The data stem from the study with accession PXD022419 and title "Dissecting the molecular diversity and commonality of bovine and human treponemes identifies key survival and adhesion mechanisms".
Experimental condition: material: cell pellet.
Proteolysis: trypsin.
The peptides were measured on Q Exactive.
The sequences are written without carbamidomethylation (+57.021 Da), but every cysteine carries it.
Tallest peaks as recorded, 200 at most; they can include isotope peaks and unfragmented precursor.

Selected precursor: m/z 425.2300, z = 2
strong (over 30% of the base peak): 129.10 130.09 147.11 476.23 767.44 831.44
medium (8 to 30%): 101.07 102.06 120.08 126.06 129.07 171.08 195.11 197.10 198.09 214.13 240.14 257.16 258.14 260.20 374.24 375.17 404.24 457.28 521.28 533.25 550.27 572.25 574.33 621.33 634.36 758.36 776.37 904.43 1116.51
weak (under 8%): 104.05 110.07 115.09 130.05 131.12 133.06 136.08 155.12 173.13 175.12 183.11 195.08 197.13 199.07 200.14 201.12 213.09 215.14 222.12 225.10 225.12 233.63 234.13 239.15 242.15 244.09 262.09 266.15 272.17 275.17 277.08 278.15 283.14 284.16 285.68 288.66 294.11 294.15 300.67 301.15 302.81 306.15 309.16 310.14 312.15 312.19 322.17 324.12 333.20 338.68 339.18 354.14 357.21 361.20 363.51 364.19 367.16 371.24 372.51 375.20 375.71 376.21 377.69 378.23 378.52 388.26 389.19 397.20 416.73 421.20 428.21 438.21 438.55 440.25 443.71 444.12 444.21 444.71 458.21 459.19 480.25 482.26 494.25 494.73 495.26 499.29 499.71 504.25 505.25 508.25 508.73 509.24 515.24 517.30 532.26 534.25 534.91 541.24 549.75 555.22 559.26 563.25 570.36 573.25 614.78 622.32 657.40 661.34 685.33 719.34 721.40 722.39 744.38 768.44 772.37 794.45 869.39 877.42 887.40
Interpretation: QSLM(+15.99)NLK
Conf.: high
Also possible: none found
Modifications: oxidation on M4; Theoretical neutral mass: 848.4426 Da; Precursor mass error: +3.4 ppm; Bonds covered: 6 of 6; Measured neutral mass: 848.445 Da
Peak assignments:
a1	101.07
Imm-M	104.05
y1-H2O	129.10
y1-NH3	130.09
y1	147.11
b2-H2O	198.09
b2-NH3	199.07
y2	260.20
b3-NH3	312.15
y3-NH3	357.21
y6²⁺	361.20
y3	374.24
int(LM(+15.99)N)	375.17
y4-CH4SO	457.28
b4-H2O	458.21
b4-NH3	459.19
y4-NH3	504.25
y4-NH3 iso1	505.25
y4	521.28
y5-CH4SO	570.36
b5-H2O	572.25
y5	634.36
y6-CH4SO	657.40
b6-H2O	685.33
y6	721.40